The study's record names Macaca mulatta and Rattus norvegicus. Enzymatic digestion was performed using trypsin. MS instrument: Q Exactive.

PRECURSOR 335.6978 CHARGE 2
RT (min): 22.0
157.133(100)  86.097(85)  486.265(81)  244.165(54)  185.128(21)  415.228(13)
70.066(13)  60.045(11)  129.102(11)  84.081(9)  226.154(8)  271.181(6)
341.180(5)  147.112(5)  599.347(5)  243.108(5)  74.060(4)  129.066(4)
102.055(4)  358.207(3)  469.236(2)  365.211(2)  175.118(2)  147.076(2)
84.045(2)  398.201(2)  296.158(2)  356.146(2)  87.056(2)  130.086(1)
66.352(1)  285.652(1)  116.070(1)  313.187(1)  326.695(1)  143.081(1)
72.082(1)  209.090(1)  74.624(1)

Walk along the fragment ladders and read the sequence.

A neutral mass of 669.381 Da follows from the precursor at m/z 335.6978 with charge 2+.

Stepping through the y ions from the C-terminus, beginning from water plus a proton (19.018):
y1 147.112: +128.094 = K
y2 244.165: +97.053 = P
y3 358.207: +114.042 = N
y4 415.228: +57.021 = G
y5 486.265: +71.037 = A
y6 599.347: +113.082 = L/I
What remains between the final y ion and the whole peptide (MH+)? 71.04 = A

Take a proton (1.007) as the start and read the b series from the N-terminus:
b2 185.128: +184.121 = a gap (could be A + L/I, in either order)
b? 313.187: +128.059 = a gap (could be Q, or A + G, in either order)
Last b -> MH+ - H2O (whole peptide): 339.19 = a gap of unknown composition

ALAGNPK is the matched peptide, and its calculated mass is 669.381 Da. Caveat: nothing in these steps tells L from I.

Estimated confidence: high
Marked peaks: a2 (157.133) | L/I immonium (86.097) | y5 (486.265) | y2 (244.165) | b2 (185.128) | y4 (415.228) | P immonium (70.066) | y1-H2O (129.102) | K-NH3 immonium (84.081) | y2-H2O (226.154) | y3-NH3 (341.180) | y1 (147.112) | y6 (599.347) | internal AGN (243.108) | internal AG (129.066) | y3 (358.207) | y5-NH3 (469.236) | y4-NH3 (398.201) | N immonium (87.056) | y1-NH3 (130.086) | b4 (313.187) | precursor-H2O++ (326.695)